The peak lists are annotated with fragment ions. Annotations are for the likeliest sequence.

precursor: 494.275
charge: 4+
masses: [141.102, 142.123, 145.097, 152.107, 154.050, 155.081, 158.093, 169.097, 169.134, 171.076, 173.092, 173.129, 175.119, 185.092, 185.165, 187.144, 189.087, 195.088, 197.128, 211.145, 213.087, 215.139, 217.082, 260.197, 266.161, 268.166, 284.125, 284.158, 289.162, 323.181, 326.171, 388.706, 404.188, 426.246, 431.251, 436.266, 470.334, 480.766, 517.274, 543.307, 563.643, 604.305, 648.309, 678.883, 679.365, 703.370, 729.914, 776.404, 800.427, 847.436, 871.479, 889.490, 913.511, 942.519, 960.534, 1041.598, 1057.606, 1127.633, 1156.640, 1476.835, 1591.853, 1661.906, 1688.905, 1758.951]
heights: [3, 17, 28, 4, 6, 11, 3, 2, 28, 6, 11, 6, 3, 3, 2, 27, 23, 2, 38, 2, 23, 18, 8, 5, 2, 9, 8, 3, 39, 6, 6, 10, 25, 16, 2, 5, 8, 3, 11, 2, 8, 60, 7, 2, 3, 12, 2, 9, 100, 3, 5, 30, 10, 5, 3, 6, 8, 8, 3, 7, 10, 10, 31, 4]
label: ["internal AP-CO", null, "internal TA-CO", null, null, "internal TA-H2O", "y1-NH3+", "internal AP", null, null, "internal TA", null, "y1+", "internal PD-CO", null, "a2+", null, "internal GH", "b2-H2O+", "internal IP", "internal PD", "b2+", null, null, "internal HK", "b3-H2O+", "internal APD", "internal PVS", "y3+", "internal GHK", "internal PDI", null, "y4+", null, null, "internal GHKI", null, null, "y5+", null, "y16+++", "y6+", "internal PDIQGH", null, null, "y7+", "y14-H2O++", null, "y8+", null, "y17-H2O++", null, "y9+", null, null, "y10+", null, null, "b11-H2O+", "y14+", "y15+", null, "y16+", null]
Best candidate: ITAPDIQGHKIPVSLDGGR
Reliability: 99%
Could also be: -
Modified residues: none; Cleavages seen: 13 of 18; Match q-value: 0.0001; Taxon: Nitrososphaera viennensis; Neutral mass: 1973.071 Da; Residues whose order the peaks leave open: I1-T2, I6-H9

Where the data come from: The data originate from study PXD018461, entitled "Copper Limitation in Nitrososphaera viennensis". organism=Nitrososphaera viennensis EN76. The sample: strain: EN76; material: cells; treatment: copper limitation (TETA chelator); time: 13 days; extract: TRIzol protein extract. Protein cleavage by trypsin. Instrument used: Q Exactive Plus. Fragment peaks have been charge-reduced to 1+ wherever their charge could be determined.